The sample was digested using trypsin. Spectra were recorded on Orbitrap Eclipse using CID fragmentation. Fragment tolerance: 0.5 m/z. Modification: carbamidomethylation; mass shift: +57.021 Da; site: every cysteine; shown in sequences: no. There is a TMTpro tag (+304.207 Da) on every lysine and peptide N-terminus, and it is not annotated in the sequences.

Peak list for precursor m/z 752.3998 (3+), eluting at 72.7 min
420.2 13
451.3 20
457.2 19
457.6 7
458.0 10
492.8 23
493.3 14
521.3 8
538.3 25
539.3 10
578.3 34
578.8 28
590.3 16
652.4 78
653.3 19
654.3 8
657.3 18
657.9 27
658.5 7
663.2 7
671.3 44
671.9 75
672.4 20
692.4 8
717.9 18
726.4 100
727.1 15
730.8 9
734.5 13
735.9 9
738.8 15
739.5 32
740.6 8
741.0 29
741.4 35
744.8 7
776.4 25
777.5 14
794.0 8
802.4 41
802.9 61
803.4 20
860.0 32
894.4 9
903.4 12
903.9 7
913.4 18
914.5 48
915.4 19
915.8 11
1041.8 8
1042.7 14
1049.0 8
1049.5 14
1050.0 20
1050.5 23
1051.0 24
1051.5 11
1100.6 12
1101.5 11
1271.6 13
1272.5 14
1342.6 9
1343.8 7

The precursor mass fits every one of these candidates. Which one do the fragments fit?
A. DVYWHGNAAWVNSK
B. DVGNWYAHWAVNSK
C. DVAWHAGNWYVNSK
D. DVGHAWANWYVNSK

Choice C, DVAWHAGNWYVNSK.

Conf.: firm
Peaks accounted for: 420.2 b1 | 451.3 y1 | 457.2 b5++ | 492.8 b6++ | 538.3 y2 | 539.3 y2 isotope | 578.3 b8++ | 590.3 b3 | 652.4 y3 | 653.3 y3 isotope | 671.3 b9++ | 734.5 y4-NH3 | 776.4 b4 | 777.5 b4 isotope | 802.9 b11++ | 913.4 b5 | 914.5 y5 | 915.4 y5 isotope | 1100.6 y6 | 1101.5 y6 isotope | 1271.6 y8 | 1342.6 y9 | 1343.8 y9 isotope